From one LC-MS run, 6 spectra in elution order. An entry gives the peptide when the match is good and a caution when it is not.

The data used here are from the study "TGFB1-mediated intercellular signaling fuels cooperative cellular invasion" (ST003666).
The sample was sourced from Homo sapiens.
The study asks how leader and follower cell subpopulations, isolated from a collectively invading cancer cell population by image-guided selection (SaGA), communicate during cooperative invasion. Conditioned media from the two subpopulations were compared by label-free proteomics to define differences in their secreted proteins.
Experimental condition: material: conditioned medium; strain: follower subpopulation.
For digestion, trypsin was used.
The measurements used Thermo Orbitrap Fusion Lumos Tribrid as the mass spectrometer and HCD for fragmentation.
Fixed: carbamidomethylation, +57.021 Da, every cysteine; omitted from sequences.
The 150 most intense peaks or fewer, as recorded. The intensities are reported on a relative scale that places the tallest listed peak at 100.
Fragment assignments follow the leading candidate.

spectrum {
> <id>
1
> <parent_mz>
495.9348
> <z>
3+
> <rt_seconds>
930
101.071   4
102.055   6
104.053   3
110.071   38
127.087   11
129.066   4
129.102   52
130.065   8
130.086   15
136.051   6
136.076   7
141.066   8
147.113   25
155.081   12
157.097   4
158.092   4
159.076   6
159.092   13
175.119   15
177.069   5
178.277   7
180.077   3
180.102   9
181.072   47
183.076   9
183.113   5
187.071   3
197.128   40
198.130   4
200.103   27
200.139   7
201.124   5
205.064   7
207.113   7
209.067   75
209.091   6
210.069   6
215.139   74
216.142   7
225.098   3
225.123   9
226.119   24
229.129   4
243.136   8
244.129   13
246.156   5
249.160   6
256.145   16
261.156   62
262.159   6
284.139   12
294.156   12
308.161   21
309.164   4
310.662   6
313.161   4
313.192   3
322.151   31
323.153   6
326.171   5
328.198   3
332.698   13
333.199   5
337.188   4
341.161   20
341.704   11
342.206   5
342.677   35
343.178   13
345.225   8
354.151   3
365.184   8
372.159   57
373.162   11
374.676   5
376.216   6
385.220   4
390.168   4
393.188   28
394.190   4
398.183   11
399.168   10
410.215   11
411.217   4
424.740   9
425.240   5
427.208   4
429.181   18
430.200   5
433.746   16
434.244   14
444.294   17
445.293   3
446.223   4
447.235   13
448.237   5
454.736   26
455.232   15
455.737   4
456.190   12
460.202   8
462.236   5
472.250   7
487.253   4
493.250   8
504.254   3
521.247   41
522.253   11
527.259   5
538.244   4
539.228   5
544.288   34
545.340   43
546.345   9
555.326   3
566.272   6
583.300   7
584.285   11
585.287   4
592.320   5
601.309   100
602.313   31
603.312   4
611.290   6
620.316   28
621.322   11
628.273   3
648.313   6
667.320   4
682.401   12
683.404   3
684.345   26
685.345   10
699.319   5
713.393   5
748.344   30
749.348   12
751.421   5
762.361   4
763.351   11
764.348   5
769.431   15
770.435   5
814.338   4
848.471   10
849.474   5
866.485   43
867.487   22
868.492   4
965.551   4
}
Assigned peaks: 147.113 y1, 261.156 y3, 313.192 y7^2+, 682.401 y8, 341.704 y8^2+, 769.431 y9, 385.220 y9^2+, 601.309 b7, 430.200 b10^2+, 527.259 b12^2+, 129.102 y1-H2O, 130.086 y1-NH3, 244.129 y3-NH3, 256.145 y6-NH3^2+, 751.421 y9-H2O, 376.216 y9-H2O^2+, 620.316 y14-NH3^2+, 583.300 b7-H2O, 584.285 b7-NH3, 393.188 b9-NH3^2+, 200.139 a3, 104.053 M immonium, 262.159 y3 13C, 342.206 y8^2+ 13C, 585.287 b7-NH3 13C, 602.313 b7 13C, 603.312 b7 13C2, 683.404 y8 13C, 770.435 y9 13C
Ranking:
1. GGLGGKMNSGPPGLGGK isolated at M+2, 30%

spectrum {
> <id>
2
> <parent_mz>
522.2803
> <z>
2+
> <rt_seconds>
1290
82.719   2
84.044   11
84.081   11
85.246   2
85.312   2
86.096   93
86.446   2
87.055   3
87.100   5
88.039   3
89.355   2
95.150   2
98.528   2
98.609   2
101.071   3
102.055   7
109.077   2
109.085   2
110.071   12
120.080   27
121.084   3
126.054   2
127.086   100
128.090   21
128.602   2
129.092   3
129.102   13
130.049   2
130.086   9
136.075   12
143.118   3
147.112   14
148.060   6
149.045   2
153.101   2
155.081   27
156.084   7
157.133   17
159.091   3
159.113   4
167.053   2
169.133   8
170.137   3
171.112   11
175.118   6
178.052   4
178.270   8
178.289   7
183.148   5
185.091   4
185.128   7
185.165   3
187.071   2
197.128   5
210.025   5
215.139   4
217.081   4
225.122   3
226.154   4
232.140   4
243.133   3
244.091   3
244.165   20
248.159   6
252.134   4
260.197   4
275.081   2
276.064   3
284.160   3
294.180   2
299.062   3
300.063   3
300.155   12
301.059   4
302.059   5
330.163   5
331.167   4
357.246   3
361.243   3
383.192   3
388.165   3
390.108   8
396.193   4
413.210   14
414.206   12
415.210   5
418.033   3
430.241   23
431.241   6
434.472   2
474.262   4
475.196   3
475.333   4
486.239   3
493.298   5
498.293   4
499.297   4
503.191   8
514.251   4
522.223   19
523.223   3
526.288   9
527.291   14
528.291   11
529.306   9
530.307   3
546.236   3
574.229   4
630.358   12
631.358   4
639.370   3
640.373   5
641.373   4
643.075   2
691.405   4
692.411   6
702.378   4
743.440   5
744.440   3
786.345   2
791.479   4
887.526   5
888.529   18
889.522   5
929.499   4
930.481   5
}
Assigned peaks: 147.112 y1, 244.165 y2, 357.246 y3, 930.481 y8, 185.128 b2, 300.155 b3, 574.229 b5, 129.102 y1-H2O, 130.086 y1-NH3, 226.154 y2-H2O, 157.133 a2, 546.236 a5, 388.165 internal-CNL, 390.108 internal-DCN, 503.191 internal-DCNL, 84.081 K-NH3 immonium, 86.096 L/I immonium, 87.055 N immonium, 88.039 D immonium, 87.100 L/I immonium 13C
Ranking:
1. LADCNLLPK, 85%
PTMs: only the fixed ones; Cleavages seen: 7 of 8

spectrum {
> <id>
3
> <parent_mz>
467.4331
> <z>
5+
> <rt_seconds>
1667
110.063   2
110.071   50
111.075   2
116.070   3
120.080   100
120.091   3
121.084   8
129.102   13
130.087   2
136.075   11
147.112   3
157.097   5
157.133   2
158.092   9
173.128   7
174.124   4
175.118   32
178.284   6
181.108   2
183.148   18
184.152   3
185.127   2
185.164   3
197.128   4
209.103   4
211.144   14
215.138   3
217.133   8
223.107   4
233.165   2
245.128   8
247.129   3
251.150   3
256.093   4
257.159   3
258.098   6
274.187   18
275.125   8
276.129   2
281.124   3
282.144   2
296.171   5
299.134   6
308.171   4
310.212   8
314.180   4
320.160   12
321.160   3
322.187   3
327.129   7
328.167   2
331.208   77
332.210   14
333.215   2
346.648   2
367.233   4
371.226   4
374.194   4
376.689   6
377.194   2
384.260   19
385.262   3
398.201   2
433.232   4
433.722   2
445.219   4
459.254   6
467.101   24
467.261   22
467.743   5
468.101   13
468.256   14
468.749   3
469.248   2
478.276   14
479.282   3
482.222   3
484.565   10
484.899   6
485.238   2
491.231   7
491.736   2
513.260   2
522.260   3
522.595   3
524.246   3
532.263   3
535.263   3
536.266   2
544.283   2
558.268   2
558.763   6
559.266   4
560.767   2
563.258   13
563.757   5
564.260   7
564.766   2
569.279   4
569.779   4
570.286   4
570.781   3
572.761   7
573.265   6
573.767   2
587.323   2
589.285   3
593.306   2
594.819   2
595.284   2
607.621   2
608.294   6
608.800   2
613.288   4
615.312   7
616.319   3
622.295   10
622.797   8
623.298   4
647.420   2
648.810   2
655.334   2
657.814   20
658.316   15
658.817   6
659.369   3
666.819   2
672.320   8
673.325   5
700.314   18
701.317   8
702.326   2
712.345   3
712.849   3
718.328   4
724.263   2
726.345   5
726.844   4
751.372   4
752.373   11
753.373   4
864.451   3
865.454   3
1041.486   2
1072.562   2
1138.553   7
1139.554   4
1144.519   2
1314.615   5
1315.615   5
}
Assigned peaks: 175.118 y1, 274.187 y2, 331.208 y3, 478.276 y4, 593.306 y5, 751.372 y7, 864.451 y8, 1072.562 y10, 718.328 b7, 666.819 b13^2+, 158.092 y1-NH3, 257.159 y2-NH3, 314.180 y3-NH3, 256.093 b3-H2O, 327.129 b4-H2O, 563.258 b6-H2O, 700.314 b7-H2O, 491.231 b10-H2O^2+, 1144.519 b11-H2O, 572.761 b11-H2O^2+, 622.295 b12-H2O^2+, 1314.615 b13-H2O, 657.814 b13-H2O^2+, 726.345 b14-H2O^2+, 129.102 internal-GV-CO, 157.097 internal-GV, 157.133 internal-LA-CO, 181.108 internal-AH-CO, 185.127 internal-LA, 209.103 internal-AH, 247.129 internal-HH-CO, 251.150 internal-HL, 275.125 internal-HH, 282.144 internal-PPS, 308.171 internal-AVH, 322.187 internal-AHL, 374.194 internal-VHH, 615.312 internal-PPSYVA, 110.071 H immonium, 120.080 F immonium, 136.075 Y immonium, 111.075 H immonium 13C, 121.084 F immonium 13C, 276.129 internal-HH 13C, 332.210 y3 13C, 333.215 y3 13C2, 479.282 y4 13C, 491.736 b10-H2O^2+ 13C, 564.260 b6-H2O 13C, 573.265 b11-H2O^2+ 13C, 573.767 b11-H2O^2+ 13C2, 616.319 internal-PPSYVA 13C, 622.797 b12-H2O^2+ 13C, 623.298 b12-H2O^2+ 13C2, 658.316 b13-H2O^2+ 13C, 658.817 b13-H2O^2+ 13C2, 701.317 b7-H2O 13C, 702.326 b7-H2O 13C2, 726.844 b14-H2O^2+ 13C, 865.454 y8 13C, 1315.615 b13-H2O 13C
Ranking:
1. EGSAVHHPPSYVAHLASDFGVR, 90%
PTMs: none; Cleavages seen: 10 of 21; Taxon: Homo sapiens

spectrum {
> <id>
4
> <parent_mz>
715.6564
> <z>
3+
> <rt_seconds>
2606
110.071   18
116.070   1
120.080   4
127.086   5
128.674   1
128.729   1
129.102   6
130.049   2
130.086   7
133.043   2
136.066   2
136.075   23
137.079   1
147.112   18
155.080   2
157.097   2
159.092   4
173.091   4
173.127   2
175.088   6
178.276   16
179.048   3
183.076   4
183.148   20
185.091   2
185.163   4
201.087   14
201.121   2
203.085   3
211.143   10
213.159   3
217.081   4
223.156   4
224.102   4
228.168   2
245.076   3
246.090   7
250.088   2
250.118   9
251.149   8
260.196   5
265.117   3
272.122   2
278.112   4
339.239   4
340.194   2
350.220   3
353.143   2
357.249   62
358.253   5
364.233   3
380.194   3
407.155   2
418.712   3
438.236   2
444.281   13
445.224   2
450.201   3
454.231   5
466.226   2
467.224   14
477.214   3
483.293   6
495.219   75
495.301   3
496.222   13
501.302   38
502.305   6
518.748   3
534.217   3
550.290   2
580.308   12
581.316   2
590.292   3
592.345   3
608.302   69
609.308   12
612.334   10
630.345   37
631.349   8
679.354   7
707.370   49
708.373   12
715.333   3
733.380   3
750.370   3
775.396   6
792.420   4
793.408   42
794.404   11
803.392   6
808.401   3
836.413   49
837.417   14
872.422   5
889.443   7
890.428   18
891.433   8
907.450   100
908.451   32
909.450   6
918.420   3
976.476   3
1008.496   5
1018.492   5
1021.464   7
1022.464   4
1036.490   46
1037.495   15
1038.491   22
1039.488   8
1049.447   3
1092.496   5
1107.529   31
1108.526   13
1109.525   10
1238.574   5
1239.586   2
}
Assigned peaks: no ion series assigned
Ranking: no peptide assigned

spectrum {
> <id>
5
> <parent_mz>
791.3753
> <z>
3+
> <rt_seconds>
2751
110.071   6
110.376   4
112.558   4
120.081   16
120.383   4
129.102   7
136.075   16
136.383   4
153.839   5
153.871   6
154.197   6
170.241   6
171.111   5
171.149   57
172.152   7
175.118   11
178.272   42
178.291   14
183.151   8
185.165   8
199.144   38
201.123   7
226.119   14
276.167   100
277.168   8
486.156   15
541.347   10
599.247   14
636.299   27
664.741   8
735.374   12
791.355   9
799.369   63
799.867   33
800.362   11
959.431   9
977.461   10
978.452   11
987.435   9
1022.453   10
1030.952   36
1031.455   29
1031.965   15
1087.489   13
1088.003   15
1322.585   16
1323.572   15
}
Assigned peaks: 175.118 y1, 276.167 y2, 636.299 y6, 735.374 y7, 977.461 y9, 799.369 y14^2+, 987.435 y18^2+, 1030.952 y19^2+, 1087.489 y20^2+, 199.144 b2, 1022.453 y19-NH3^2+, 171.149 a2, 201.123 internal-IS, 120.081 F immonium, 172.152 a2 13C, 277.168 y2 13C, 799.867 y14^2+ 13C, 800.362 y14^2+ 13C2, 1031.455 y19^2+ 13C, 1031.965 y19^2+ 13C2
Ranking:
1. VVISGFGDPLICDNQVSTGDTR with a sodium ion in place of a proton (+21.982 Da) (unlocalised), 40%

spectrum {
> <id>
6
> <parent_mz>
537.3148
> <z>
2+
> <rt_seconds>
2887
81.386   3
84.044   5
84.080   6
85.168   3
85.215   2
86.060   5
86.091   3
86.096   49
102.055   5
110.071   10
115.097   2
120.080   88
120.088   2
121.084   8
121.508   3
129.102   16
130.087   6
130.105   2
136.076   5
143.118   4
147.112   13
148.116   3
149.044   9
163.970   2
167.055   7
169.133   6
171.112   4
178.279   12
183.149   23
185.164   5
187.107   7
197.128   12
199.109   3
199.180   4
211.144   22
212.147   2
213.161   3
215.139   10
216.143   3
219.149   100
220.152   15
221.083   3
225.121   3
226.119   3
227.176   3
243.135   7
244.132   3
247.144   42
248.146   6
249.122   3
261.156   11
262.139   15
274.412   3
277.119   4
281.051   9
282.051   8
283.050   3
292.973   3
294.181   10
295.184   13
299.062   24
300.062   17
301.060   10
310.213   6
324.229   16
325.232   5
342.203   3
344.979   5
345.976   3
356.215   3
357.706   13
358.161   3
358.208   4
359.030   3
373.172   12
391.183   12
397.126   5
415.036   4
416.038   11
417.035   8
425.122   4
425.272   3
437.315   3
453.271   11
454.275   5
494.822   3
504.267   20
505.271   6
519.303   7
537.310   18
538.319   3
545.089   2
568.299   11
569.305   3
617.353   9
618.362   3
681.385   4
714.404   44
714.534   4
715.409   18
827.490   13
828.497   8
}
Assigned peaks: 147.112 y1, 262.139 y2, 391.183 y3, 504.267 y4, 617.353 y5, 714.404 y6, 357.706 y6^2+, 827.490 y7, 247.144 b2, 129.102 y1-H2O, 130.087 y1-NH3, 244.132 y2-H2O, 373.172 y3-H2O, 219.149 a2, 183.149 internal-LP-CO, 185.164 internal-VL-CO, 199.180 internal-LL-CO, 211.144 internal-LP, 213.161 internal-VL, 215.139 internal-LE-CO, 227.176 internal-LL, 243.135 internal-LE, 310.213 internal-VLP, 324.229 internal-LPL, 358.161 internal-LED, 437.315 internal-LPLL, 453.271 internal-PLLE, 568.299 internal-PLLED, 84.044 E-H2O immonium, 84.080 K-NH3 immonium, 86.096 L/I immonium, 102.055 E immonium, 120.080 F immonium, 121.084 F immonium 13C, 130.105 y1-H2O 13C, 148.116 y1 13C, 212.147 internal-LP 13C, 216.143 internal-LE-CO 13C, 220.152 a2 13C, 248.146 b2 13C, 325.232 internal-LPL 13C, 358.208 y6^2+ 13C, 454.275 internal-PLLE 13C, 505.271 y4 13C, 569.305 internal-PLLED 13C, 618.362 y5 13C, 715.409 y6 13C, 828.497 y7 13C
Ranking:
1. FVLPLLEDK, 99%
PTMs: none; Cleavages seen: 7 of 8; Taxon: Homo sapiens